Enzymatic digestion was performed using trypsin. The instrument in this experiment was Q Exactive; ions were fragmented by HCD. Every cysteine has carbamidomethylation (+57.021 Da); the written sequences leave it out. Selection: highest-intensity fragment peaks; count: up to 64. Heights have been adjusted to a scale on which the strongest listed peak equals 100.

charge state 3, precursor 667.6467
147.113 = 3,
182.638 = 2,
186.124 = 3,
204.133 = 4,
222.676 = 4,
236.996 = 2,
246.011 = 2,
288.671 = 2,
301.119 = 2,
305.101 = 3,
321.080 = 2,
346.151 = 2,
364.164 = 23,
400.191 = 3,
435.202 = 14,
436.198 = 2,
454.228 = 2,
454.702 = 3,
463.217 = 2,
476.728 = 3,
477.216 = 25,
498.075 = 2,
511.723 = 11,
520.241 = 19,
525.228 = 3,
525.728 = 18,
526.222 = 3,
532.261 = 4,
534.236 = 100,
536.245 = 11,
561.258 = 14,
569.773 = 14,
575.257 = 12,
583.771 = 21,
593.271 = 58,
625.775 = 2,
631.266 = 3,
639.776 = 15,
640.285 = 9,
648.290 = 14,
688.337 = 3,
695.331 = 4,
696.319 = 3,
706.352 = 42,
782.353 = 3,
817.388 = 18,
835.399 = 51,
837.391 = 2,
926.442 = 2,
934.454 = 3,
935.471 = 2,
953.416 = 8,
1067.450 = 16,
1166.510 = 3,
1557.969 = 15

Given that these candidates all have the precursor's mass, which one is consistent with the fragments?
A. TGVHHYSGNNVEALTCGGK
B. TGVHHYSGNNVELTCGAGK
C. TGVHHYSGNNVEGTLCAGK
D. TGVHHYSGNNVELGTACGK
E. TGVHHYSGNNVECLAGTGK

Answer: D (TGVHHYSGNNVELGTACGK).

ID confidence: very high, 99%
Peak labels:
534.236: b10^2
593.271: y6
835.399: y8
706.352: y7
477.216: b9^2
364.164: y3
583.771: b11^2
525.728: b10-17^2
817.388: y8-18
1067.450: b10
639.776: b12-17^2
435.202: y4
648.290: b12^2
575.257: y6-18
536.245: y5
953.416: b9
532.261: b5
695.331: b6
204.133: y2
696.319: b13-17^2
525.228: b10-18^2
147.113: y1
186.124: y2-18
934.454: y9
688.337: y7-18
782.353: b7
346.151: y3-18